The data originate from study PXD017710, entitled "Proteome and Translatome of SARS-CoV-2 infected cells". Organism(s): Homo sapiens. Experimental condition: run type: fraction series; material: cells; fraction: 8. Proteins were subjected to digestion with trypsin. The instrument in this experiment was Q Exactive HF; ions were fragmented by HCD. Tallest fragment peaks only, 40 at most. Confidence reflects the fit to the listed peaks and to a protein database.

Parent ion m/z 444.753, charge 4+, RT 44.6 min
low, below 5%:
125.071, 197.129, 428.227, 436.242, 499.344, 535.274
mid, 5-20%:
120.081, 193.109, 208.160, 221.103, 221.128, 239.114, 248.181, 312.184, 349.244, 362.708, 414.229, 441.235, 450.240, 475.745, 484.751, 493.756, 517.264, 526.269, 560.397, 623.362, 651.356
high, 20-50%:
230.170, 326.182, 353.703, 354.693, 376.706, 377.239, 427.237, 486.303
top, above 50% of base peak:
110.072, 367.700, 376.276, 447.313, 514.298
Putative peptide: (tmt)-FHHTFSTEIAK(tmt)
Estimated confidence: almost certain
Next best: -
Modifications: a TMT 6/10/11-plex tag on the N-terminus and a TMT 6/10/11-plex tag on K11
Calculated monoisotopic mass: 1774.9772 Da
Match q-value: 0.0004
Source protein: Protein disulfide-isomerase A4 (PDIA4, P13667)
Species: Homo sapiens
Measured neutral mass: 1774.983 Da
Order taken from the database: T7-E8
Peaks accounted for: 110.072 is immonium H, 120.081 is immonium F, 221.103 is internal-HT-H2O, 230.170 is tag ion, 239.114 is internal-HT, 326.182 is b3++, 349.244 is a1, 367.700 is b4-H2O++, 376.276 is y1, 376.706 is b4++, 377.239 is b1, 441.235 is b5-H2O++, 447.313 is y2, 450.240 is b5++, 484.751 is b6-H2O++, 486.303 is a2, 493.756 is b6++, 514.298 is b2, 535.274 is b7-H2O++, 560.397 is y3, 623.362 is a3, 651.356 is b3